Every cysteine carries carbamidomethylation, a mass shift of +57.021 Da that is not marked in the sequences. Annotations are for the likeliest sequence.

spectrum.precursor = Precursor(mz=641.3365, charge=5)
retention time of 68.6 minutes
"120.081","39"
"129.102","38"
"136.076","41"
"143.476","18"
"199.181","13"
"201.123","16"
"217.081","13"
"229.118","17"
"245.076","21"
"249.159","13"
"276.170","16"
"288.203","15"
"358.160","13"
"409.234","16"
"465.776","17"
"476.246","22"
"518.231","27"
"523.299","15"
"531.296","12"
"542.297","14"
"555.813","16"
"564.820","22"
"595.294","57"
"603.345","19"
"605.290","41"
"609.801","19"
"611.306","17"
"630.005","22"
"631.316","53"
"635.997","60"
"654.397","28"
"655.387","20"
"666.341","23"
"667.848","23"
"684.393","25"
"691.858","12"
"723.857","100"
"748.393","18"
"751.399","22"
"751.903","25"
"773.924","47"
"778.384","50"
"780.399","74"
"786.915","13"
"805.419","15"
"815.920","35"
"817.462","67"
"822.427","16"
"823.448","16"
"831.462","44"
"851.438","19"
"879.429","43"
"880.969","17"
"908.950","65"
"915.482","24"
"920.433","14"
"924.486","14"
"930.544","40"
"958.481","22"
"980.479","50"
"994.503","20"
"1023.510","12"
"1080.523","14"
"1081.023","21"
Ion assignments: 595.294 (y5); 822.427 (y7 +NI); 994.503 (y9 +TA); 609.801 (y11^2 +SH); 666.341 (y12^2 +L); 723.857 (y13^2 +D); 780.399 (y14^2 +L); 815.920 (y15^2 +A); 851.438 (y16^2 +A); 908.950 (y17^2 +D); 958.481 (y18^2 +V); 1080.523 (y20^2 +DE); 276.170 (b2 +FK); 654.397 (b6); 817.462 (b7 +Y); 409.234 (b7^2); 930.544 (b8 +I); 465.776 (b8^2); 751.399 (b13^2); 786.915 (b14^2 +A); 129.102 (y1-H2O); 531.296 (y5-CH4SO); 691.858 (y13-CH4SO^2); 523.299 (b5-H2O); 201.123 (int(LS)); 217.081 (int(DE-CO)); 229.118 (int(LD)); 245.076 (int(DE)); 358.160 (int(LDE)); 542.297 (int(PAPLY)); 120.081 (immonium F); 136.076 (immonium Y); 751.903 (b13^2+i); 1081.023 (y20^2+i)
Interpretation: FKPAPLYILDEVDAALDLSHTANIGMM[+15.9949]IK
Conf.: uncertain
Not ruled out: FKPAPLYILDEVDAALDLSHTANIGM[+15.9949]MIK (uncertain)
Protein: Mitotic chromosome and X-chromosome-associated protein mix-1 (mix-1, Q09591)
Position in protein: 1119-1147
Neutral mass: 3201.646 Da

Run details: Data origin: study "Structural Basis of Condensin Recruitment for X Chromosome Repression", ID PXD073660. The sample was obtained from Caenorhabditis elegans. Sample details: treatment: BS3 cross-linking; dose: 0.5 mM BS3; extract: in-gel trypsin digest of cross-linked bands. Digested with trypsin. The peptides were measured on Orbitrap Ascend.